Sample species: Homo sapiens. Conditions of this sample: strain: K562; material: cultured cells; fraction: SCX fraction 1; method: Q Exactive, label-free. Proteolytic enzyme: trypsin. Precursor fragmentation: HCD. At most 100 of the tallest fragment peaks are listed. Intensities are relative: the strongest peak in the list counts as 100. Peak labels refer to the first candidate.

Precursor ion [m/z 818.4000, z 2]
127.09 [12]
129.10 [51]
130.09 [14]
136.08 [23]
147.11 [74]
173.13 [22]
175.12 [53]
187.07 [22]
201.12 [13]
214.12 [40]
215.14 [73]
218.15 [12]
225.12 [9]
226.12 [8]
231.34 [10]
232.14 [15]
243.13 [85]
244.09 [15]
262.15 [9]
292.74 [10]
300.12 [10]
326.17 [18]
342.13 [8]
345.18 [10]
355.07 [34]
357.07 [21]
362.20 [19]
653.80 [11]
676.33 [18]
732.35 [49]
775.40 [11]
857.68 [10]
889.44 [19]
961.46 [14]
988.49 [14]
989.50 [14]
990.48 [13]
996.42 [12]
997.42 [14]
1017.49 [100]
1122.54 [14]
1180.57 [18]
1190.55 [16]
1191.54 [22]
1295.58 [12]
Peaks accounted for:
147.11: y1
362.20: y3
775.40: y7
889.44: y8
1017.49: y10
1180.57: y11
243.13: b2
676.33: b6
129.10: y1-18
130.09: y1-17
345.18: y3-17
225.12: b2-18
215.14: a2
187.07: N[+0.9840]A internal
214.12: VN internal
136.08: immonium Y
Possible identities:
1) ELVNYGANVN[+0.9840]AQSQK, probability 0.50
2) ELVNYGANVNAQ[+0.9840]SQK, probability 0.45
Localization is not certain.